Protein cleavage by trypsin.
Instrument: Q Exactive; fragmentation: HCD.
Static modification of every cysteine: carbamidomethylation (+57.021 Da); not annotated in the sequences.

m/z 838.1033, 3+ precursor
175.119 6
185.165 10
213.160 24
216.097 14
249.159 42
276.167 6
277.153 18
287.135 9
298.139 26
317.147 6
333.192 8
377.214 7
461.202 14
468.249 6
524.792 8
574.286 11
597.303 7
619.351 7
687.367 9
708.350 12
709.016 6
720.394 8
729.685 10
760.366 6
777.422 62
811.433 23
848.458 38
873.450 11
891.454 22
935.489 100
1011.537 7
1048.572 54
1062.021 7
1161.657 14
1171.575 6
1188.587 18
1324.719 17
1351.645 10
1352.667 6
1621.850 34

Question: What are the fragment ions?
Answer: y1 +R (175.119), y2 +T (276.167), y3 +T (377.214), y4 +K[+114.0429] (619.351), y5 +T (720.394), y6 +G (777.422), y7 +A (848.458), y8 +S (935.489), y8^2+ (468.249), y9 +L (1048.572), y9^2+ (524.792), y10 +L (1161.657), y11 +Y (1324.719), y14 +PAE (1621.850), y14^2+ (811.433), b2 +YI (277.153), b8 (891.454), b11 +PAE (1188.587), b12 +Y (1351.645), b7-H2O (760.366), b8-H2O (873.450), a2 (249.159), SQ internal (216.097), TQG internal (287.135), PAE internal (298.139), SQT internal (317.147), PAEY internal (461.202), PAEYL internal (574.286), PAEYLL internal (687.367)

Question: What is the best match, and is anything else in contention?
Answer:
- YISQTQGLPAEYLLSAGTK[+114.0429]TTR	99%

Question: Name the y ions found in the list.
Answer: y1, y2, y3, y4, y5, y6, y7, y8, y9, y10, y11 and y14.

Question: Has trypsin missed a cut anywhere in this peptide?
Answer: No missed cleavages.

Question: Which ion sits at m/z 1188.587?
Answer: The annotation at m/z 1188.587 is b11, which stands for the first 11 residues (YISQTQGLPAE), charge 1+.

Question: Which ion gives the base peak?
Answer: m/z 935.489: y8, the last 8 residues (SAGTKTTR), charge 1+.